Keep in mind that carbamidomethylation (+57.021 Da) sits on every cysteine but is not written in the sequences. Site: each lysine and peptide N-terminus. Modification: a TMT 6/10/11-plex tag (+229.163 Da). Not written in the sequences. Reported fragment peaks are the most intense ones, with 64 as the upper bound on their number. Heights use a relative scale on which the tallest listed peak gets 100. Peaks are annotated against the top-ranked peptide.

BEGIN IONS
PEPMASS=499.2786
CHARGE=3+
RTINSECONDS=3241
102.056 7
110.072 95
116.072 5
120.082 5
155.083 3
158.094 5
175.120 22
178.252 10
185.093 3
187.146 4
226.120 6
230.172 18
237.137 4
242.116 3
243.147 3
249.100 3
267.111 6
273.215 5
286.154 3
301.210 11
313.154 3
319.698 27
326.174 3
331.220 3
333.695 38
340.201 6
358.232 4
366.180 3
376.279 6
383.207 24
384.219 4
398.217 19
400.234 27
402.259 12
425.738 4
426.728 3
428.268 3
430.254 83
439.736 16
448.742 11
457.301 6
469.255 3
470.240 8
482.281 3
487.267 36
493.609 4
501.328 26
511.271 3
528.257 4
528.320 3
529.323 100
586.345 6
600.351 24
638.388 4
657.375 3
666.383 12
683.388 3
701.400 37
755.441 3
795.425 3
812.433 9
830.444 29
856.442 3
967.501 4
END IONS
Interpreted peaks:
102.056	E immonium
110.072	H immonium
155.083	int PG
158.094	y1-NH3
175.120	y1
185.093	int SP
226.120	int PGA
230.172	cleaved tag
237.137	int VH
242.116	int SPG
249.100	int HE-H2O
267.111	int HE
273.215	a1
286.154	y3-NH3
301.210	b1
313.154	int SPGA
333.695	b4++
366.180	int EVH
383.207	y4-NH3
398.217	b5++
400.234	y4
402.259	a2
430.254	b2
439.736	b6-H2O++
448.742	b6++
469.255	y5-H2O
470.240	y5-NH3
487.267	y5
501.328	a3
529.323	b3
600.351	y6
638.388	a4
666.383	b4
683.388	y7-H2O
701.400	y7
795.425	b5
812.433	y8-H2O
830.444	y8
967.501	y9
Match: AEVHETISPGAR
Certainty: 99%
Formula: C61[13C]4H107N18[15N]O21 | Calculated mass: 1494.7993 Da | Precursor mass error: +9.8 ppm | Matched intensity: 85% | From protein: Sporulation protein YqfD (Dhaf_4281, B8FUL6) | Observed mass: 1494.814 Da

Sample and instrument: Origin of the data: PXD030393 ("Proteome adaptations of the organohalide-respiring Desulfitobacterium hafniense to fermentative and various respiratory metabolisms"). Sample species: Desulfitobacterium hafniense DCB-2. Experimental condition: strain: DCB-2; material: cells; extract: OFF-Gel peptide fraction; fraction: 05. Proteolytic enzyme: trypsin. Spectra from Orbitrap Fusion Lumos, fragmentation method HCD.